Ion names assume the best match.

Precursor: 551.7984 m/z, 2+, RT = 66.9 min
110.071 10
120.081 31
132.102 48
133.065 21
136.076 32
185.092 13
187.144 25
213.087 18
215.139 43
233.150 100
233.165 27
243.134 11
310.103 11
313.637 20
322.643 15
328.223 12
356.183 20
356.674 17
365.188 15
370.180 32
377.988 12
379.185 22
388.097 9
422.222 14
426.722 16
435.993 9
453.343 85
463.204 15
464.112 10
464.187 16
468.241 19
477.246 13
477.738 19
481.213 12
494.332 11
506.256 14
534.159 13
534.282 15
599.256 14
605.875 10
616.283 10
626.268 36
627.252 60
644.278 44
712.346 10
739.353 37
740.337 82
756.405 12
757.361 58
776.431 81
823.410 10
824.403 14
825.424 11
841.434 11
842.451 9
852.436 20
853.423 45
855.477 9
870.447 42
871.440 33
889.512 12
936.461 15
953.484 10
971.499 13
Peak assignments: H immonium = 110.071, y(1) = 132.102, Y immonium = 136.076, y(2)-18 = 215.139, y(2) = 233.150, b(5)-18^2+ = 313.637, b(5)^2+ = 322.643, y(3)-18 = 328.223, b(6)-18^2+ = 370.180, b(6)^2+ = 379.185, b(7)-18^2+ = 426.722, b(4)-18 = 463.204, b(4)-17 = 464.187, b(8)-18^2+ = 477.246, b(8)-17^2+ = 477.738, b(4) = 481.213, a(5) = 616.283, b(5)-18 = 626.268, b(5)-17 = 627.252, b(5) = 644.278, b(6)-18 = 739.353, b(6)-17 = 740.337, b(6) = 757.361, a(7) = 842.451, b(7)-18 = 852.436, b(7)-17 = 853.423, b(7) = 870.447, b(8)-18 = 953.484, b(8) = 971.499
Assignment: QQSHYILTL (prob. 0.98)
PTMs: none; Mass error: +0.4 ppm; Intensity explained: 57%; Backbone bonds with an ion: 5 of 8; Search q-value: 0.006; Source protein: Ral GTPase-activating protein subunit alpha-2 (RALGAPA2, Q2PPJ7); Position in protein: 1314-1322; Protein's organism: Homo sapiens; Neutral mass: 1101.582 Da

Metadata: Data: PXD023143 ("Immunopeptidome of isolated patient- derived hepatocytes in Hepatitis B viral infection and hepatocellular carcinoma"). The sample comes from Homo sapiens. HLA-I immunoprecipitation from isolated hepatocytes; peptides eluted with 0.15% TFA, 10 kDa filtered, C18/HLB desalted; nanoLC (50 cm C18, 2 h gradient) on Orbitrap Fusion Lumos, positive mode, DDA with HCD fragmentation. Sample details: extract: HLA-I bound peptides (immunoprecipitation). These peptides were analyzed without prior protease digestion. Data were collected with HCD fragmentation on Orbitrap Fusion Lumos.